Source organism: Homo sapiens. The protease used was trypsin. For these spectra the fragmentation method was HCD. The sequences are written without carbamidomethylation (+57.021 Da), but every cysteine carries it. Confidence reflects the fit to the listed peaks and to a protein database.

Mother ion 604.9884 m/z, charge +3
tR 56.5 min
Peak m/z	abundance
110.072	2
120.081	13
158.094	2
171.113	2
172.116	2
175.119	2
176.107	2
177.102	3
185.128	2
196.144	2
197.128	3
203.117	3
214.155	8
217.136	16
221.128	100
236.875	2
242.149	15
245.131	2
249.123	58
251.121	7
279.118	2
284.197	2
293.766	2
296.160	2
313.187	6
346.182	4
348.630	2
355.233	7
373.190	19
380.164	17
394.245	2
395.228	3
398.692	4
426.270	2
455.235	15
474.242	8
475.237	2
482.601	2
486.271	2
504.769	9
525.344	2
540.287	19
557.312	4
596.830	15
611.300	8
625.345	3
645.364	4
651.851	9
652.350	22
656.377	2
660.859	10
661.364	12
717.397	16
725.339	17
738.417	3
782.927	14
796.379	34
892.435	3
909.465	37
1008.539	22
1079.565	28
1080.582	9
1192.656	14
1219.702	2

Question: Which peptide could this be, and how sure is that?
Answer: TFMIQIAVLANHQNGR
Confidence: 99%

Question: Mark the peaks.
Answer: 221.128 is a2, 249.123 is b2, 909.465 is y8, 796.379 is y7, 1079.565 is y10, 652.350 is y12-NH3^2, 1008.539 is y9, 373.190 is internal MIQ, 540.287 is y10^2, 380.164 is b3, 725.339 is y6, 717.397 is y13^2, 217.136 is internal MI-CO, 242.149 is internal IQ, 455.235 is y8^2, 596.830 is y11^2, 1192.656 is y11, 782.927 is y14^2, 120.081 is imm. F, 661.364 is b12-H2O^2, 660.859 is y12^2, 504.769 is y9^2, 611.300 is y5, 214.155 is internal IQ-CO, 474.242 is y4, 355.233 is internal IQI, 313.187 is internal QIA, 398.692 is y7^2, 346.182 is y3, 892.435 is y8-NH3, 284.197 is internal IAV, 475.237 is b4-H2O, 171.113 is internal AV, 185.128 is internal IA, 426.270 is internal IQIA, 175.119 is y1, 158.094 is y1-NH3, 245.131 is internal MI, 486.271 is internal MIQI, 110.072 is imm. H

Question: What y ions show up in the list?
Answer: y1, y3, y4, y5, y6, y7, y8, y9, y10, y11, y12, y13 and y14.

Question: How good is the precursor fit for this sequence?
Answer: The mass error is -1.7 ppm, as the calculated m/z is 604.9894.